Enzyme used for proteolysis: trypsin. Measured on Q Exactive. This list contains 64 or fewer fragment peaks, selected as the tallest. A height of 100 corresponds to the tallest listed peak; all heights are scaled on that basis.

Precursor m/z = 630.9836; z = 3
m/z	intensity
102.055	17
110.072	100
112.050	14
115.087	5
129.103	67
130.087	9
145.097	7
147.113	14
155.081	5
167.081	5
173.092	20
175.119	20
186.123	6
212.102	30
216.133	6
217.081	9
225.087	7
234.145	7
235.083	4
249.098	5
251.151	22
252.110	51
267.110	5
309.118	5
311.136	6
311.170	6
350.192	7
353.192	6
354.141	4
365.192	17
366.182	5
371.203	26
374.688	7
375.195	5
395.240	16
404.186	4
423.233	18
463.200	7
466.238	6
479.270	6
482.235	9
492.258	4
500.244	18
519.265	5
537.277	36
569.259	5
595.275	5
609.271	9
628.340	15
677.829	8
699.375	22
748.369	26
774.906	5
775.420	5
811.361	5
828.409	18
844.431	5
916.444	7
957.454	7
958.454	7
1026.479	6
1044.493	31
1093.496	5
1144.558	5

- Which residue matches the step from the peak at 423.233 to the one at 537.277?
  The gap comes to 114.044. The residue that fits is asparagine (N), residue mass 114.043.

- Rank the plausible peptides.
  ATLHNPNVSEEAKEHSK
Posterior probability: 99%

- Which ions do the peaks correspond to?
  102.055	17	imm(E)
110.072	100	imm(H)
112.050	14	n/a
115.087	5	n/a
129.103	67	y_1-H2O
130.087	9	y_1-NH3
145.097	7	a_2
147.113	14	y_1
155.081	5	b_2-H2O
167.081	5	n/a
173.092	20	b_2
175.119	20	n/a
186.123	6	n/a
212.102	30	NP internal
216.133	6	y_2-H2O
217.081	9	SE internal
225.087	7	n/a
234.145	7	y_2
235.083	4	n/a
249.098	5	EH-H2O internal
251.151	22	LH internal
252.110	51	HN internal
267.110	5	EH internal
309.118	5	n/a
311.136	6	n/a
311.170	6	PNV internal
350.192	7	y_6(2+)
353.192	6	y_3-H2O
354.141	4	EHS internal
365.192	17	LHN internal
366.182	5	b_7-NH3(2+)
371.203	26	y_3
374.688	7	b_7(2+)
375.195	5	n/a
395.240	16	a_4
404.186	4	n/a
423.233	18	b_4
463.200	7	HNPN internal
466.238	6	TLHN internal
479.270	6	n/a
482.235	9	y_4-H2O
492.258	4	n/a
500.244	18	y_4
519.265	5	b_5-H2O
537.277	36	b_5
569.259	5	n/a
595.275	5	n/a
609.271	9	n/a
628.340	15	y_5
677.829	8	y_12(2+)
699.375	22	y_6
748.369	26	b_7
774.906	5	n/a
775.420	5	n/a
811.361	5	n/a
828.409	18	y_7
844.431	5	n/a
916.444	7	n/a
957.454	7	y_8
958.454	7	y_8 iso1
1026.479	6	y_9-H2O
1044.493	31	y_9
1093.496	5	n/a
1144.558	5	n/a